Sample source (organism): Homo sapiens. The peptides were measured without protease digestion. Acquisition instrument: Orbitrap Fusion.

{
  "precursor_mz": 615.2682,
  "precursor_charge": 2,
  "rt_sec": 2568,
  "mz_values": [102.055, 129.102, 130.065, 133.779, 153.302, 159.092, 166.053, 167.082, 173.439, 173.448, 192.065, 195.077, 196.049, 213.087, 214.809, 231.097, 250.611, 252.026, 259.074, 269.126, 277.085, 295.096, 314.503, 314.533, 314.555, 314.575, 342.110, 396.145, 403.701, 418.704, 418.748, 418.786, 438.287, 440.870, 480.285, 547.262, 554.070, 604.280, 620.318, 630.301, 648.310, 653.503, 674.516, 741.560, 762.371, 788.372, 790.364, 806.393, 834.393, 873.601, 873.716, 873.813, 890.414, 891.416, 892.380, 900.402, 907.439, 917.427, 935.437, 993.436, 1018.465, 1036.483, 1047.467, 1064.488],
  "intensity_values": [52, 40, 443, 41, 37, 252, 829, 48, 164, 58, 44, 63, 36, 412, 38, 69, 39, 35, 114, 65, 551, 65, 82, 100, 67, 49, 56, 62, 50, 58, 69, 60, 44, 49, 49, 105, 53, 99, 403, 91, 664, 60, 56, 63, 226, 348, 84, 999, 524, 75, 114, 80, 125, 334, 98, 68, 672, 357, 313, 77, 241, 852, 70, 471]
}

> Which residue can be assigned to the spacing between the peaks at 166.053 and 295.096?
Observed difference: 129.043. Matching residue: glutamate (E). Residue mass: 129.043.

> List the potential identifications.
REFNTWTEM[Oxidation] - high, 99%

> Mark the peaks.
y1 166.053 | y2 295.096 | y3 396.145 | b4 547.262 | b5 648.310 | b6 834.393 | b7 935.437 | b8 1064.488 | y2-CH4SO 231.097 | y2-H2O 277.085 | b2-NH3 269.126 | b5-H2O 630.301 | b7-H2O 917.427 | a5 620.318 | a6 806.393 | a7 907.439 | a8 1036.483 | E immonium 102.055 | W immonium 159.092

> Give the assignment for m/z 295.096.
m/z 295.096: y2, the last 2 residues (EM), charge 1+.

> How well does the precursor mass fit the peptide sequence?
Computed m/z 615.2664, giving +2.9 ppm error.